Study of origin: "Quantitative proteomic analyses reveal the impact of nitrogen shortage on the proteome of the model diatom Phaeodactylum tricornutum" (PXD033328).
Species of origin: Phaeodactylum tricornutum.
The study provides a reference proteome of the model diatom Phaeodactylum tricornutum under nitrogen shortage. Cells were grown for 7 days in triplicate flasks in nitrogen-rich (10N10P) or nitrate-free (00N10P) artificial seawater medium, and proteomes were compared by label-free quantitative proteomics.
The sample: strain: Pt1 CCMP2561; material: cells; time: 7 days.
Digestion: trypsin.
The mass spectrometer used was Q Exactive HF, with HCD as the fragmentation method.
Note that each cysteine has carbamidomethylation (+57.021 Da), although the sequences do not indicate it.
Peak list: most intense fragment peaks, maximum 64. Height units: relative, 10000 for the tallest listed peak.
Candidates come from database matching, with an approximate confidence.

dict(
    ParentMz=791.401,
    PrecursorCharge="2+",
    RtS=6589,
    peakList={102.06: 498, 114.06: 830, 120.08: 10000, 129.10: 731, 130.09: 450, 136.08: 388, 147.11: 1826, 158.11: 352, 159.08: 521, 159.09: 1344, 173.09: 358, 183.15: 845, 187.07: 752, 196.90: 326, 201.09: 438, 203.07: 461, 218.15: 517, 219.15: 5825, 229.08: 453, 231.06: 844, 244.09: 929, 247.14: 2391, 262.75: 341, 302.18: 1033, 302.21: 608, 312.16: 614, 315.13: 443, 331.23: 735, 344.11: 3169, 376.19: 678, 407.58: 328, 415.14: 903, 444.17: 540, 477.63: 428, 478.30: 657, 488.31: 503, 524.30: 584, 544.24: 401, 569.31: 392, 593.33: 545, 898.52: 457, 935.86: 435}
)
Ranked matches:
* FVAENEWIDFLAK	0.99
Share of listed intensity explained: 65%; Backbone bonds with an ion: 6 of 12; Species: Phaeodactylum tricornutum
Assigned peaks:
  102.06 immonium E
  120.08 immonium F
  129.10 y1-H2O
  130.09 y1-NH3
  147.11 y1
  159.09 immonium W
  173.09 internal AE-CO
  201.09 internal AE
  218.15 y2
  219.15 a2
  244.09 internal EN
  247.14 b2
  315.13 internal AEN
  331.23 y3
  376.19 internal IDF
  444.17 internal AENE
  478.30 y4
  544.24 b5-NH3
  593.33 y5